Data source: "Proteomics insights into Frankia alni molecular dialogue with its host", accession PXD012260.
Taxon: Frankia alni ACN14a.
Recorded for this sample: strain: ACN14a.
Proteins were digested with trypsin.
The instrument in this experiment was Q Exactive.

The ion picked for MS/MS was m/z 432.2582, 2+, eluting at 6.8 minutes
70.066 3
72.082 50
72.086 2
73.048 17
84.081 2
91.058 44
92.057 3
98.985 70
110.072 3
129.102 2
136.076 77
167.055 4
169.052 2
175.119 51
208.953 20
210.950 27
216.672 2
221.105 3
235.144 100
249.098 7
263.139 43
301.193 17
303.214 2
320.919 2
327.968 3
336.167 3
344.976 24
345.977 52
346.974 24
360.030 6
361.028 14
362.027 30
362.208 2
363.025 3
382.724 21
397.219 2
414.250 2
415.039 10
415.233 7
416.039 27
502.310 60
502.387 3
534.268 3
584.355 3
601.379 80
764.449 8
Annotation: 72.08 [imm. V], 84.08 [imm. K-NH3], 136.08 [imm. Y], 175.12 [y1], 235.14 [a2], 263.14 [b2], 301.19 [y5²⁺], 303.21 [y2], 362.21 [b3], 382.72 [y6²⁺], 414.25 [y3-NH3], 415.23 [b4-H2O], 502.31 [y4], 584.36 [y5-NH3], 601.38 [y5], 764.45 [y6]
Sequence: VYVAQKR [99%]
Formula: C39H66N12O10
Theoretical neutral mass: 862.5025 Da
Error: -0.7 ppm
Organism: Frankia alni
Observed mass: 862.502 Da